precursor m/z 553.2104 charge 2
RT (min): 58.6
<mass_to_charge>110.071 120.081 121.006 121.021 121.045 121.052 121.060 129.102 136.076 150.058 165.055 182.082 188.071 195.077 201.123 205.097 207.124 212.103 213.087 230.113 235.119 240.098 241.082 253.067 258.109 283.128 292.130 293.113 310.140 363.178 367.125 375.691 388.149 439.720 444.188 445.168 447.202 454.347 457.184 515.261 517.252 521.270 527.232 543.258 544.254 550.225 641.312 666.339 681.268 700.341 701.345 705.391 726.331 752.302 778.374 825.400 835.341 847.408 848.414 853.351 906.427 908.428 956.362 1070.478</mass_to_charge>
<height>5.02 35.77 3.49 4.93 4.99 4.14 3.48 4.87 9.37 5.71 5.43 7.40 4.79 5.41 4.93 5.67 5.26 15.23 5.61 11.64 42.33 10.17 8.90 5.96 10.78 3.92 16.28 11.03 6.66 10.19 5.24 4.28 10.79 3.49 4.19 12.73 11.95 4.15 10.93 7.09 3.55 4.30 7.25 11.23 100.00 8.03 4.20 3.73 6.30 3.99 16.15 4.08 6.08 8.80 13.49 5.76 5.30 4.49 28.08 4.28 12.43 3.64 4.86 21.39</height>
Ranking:
#1 RYDDMATCM 90%
Mods: none | Chemical formula: C43H68N12O16S3 | Calculated monoisotopic mass: 1104.4038 Da | Precursor mass error: +2.2 ppm | Explained intensity: 9% | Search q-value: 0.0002 | From protein: 14-3-3 protein theta (YWHAQ, P27348) | Residues: 18-26 | Taxon: Homo sapiens | Order not shown by the fragments: R1-D4
Assignments:
136.076,immonium Y
150.058,y1
253.067,y2
550.225,b4
681.268,b5
752.302,b6
835.341,b7-H2O
853.351,b7
956.362,b8
Looks chimeric with: QEFGVPHQY (2+), giving y1 182.082, b2 258.109, y2 310.140, y3 447.202, y4 544.254, y6 700.341, y7 847.408

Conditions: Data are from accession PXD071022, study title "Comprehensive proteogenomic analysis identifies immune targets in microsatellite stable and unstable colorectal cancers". Sample species: Homo sapiens. The sample: material: primary tumor tissue (sigmoid colon); clinical group: colon adenocarcinoma; extract: HLA class I peptides (W6/32 immunoprecipitation). No protease was used to prepare these peptides. The data come from Orbitrap Ascend.